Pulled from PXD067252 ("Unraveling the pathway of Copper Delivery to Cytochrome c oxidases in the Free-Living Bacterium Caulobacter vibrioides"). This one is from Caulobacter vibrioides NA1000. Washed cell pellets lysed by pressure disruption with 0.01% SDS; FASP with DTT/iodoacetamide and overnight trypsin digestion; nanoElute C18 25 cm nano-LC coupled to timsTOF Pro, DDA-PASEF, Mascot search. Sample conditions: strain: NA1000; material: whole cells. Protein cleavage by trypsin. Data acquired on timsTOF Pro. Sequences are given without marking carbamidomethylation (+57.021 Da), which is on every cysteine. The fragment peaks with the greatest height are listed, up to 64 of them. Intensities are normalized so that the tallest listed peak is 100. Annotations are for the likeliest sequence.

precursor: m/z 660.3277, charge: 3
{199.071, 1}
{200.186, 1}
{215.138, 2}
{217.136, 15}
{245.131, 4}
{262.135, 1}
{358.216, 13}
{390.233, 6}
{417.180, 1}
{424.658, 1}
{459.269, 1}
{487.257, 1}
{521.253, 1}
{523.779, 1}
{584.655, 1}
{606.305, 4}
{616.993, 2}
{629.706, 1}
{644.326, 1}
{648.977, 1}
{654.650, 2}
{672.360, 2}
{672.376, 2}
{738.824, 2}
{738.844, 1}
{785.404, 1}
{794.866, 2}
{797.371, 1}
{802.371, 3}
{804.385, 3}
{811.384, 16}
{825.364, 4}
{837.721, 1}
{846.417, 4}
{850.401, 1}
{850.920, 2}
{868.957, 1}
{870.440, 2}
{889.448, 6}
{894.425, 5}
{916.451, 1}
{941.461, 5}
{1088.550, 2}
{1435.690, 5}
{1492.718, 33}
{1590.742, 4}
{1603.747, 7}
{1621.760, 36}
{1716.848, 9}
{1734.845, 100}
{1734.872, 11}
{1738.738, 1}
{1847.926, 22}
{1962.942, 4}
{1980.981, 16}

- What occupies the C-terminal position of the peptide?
  K (lysine).

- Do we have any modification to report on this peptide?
  No modifications to list.

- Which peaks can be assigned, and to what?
  a2 217.14 | b2 245.13 | y2 262.14 | b3 358.22 | y3 390.23 | b4 487.26 | y5 606.31 | parent-NH3³⁺ 654.65 | y13-H2O²⁺ 802.37 | y13²⁺ 811.38 | y7 889.45 | y11 1435.69 | y12 1492.72 | y13-H2O 1603.75 | y13 1621.76 | y14-H2O 1716.85 | y14 1734.85 | y15 1847.93

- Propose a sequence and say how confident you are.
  {"MILEGDFQRPWTDKDK": 0.99}

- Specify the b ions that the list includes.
  b2, b3 and b4.

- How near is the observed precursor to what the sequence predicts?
  The expected m/z is 660.3279, making the error -0.3 ppm.

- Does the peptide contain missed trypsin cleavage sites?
  1 found, after K14.